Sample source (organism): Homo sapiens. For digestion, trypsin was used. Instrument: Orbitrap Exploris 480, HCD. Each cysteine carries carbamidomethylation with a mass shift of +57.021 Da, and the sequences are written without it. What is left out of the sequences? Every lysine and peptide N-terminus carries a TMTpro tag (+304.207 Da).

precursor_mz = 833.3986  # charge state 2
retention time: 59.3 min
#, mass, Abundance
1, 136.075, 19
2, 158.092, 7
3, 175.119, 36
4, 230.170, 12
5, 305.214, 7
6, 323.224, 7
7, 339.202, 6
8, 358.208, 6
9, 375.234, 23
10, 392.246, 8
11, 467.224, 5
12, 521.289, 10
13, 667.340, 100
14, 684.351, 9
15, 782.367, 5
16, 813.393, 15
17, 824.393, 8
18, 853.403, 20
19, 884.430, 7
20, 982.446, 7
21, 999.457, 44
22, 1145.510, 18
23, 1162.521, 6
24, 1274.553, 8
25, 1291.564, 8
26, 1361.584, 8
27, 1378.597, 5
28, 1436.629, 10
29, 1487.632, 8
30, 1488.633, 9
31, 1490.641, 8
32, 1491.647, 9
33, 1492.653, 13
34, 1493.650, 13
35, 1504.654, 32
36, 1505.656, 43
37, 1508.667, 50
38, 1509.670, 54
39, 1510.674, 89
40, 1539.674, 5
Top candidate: SEYQ[Deamidated]ADYESLR
Confidence in the match: very strong
Mods: deamidation on Q4 | Elemental formula: C66[13C]7H109N15[15N]2O27 | Explained intensity: 50% | Backbone bonds with an ion: 10 of 10 | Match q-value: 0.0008 | Protein's organism: Homo sapiens | Neutral mass: 1664.783 Da
Assignments: 175.119 y1+; 375.234 y3+; 667.340 y5+; 782.367 y6+; 853.403 y7+; 982.446 y8+; 1145.510 y9+; 1274.553 y10+; 392.246 b1+; 521.289 b2+; 684.351 b3+; 813.393 b4+; 884.430 b5+; 999.457 b6+; 1162.521 b7+; 1291.564 b8+; 1378.597 b9+; 158.092 y1-NH3+; 358.208 y3-NH3+; 824.393 precursor-H2O++; 136.075 Imm-Y; 305.214 intact tag